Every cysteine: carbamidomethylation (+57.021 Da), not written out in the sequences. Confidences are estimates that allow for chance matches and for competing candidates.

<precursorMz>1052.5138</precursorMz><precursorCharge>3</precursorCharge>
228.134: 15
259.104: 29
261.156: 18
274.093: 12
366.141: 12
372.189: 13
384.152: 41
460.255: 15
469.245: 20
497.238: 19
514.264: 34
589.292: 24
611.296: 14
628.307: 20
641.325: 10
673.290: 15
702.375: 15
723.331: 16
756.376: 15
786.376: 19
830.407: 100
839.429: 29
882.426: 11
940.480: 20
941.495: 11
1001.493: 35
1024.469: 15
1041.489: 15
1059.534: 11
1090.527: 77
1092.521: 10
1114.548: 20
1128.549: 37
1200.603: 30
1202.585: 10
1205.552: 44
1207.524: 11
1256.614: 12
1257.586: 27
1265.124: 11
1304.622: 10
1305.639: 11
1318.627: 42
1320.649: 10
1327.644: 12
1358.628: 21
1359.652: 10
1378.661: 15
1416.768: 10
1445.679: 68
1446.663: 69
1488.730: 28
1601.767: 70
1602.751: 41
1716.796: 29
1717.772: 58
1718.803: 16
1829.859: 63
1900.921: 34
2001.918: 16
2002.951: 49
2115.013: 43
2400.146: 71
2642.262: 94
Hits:
#1 AASGNLNQGDIITAIDGVSTEGMTHLEAQNK, almost certain
Precursor mass error: -0.2 ppm
Bonds covered: 20 of 30
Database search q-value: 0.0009
From protein: LIM domain-binding protein 3b isoform X1 (ldb3b, A0A8M2B2Z1)
Position in protein: 39-69
Neutral mass: 3154.520 Da
Order not shown by the fragments: A1-L6, G9-D10, G17-V18, G22-M23, A28-Q29, N30-K31
Peak labels: 261.156 -> y(2), 460.255 -> y(4), 589.292 -> y(5), 702.375 -> y(6), 839.429 -> y(7), 940.480 -> y(8), 1128.549 -> y(10), 1257.586 -> y(11), 1358.628 -> y(12), 1445.679 -> y(13), 723.331 -> y(13)++, 1601.767 -> y(15), 1716.796 -> y(16), 1829.859 -> y(17), 1900.921 -> y(18), 2001.918 -> y(19), 1001.493 -> y(19)++, 2115.013 -> y(20), 1114.548 -> y(21)++, 2400.146 -> y(23), 1200.603 -> y(23)++, 2642.262 -> y(25), 514.264 -> b(6), 628.307 -> b(7), 756.376 -> b(8), 1041.489 -> b(11), 372.189 -> y(3)-NH3, 384.152 -> b(5)-NH3, 497.238 -> b(6)-NH3, 1024.469 -> b(11)-NH3, 228.134 -> int(NL), 259.104 -> int(SGN)

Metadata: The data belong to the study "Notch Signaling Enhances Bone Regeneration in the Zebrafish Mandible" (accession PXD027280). The sample was prepared from Danio rerio. Conditions of this sample: material: regenerating mandible tissue. The digestion used trypsin. For these measurements the instrument was Q Exactive HF. Fragments with a clear isotope pattern were recalculated as singly charged ions.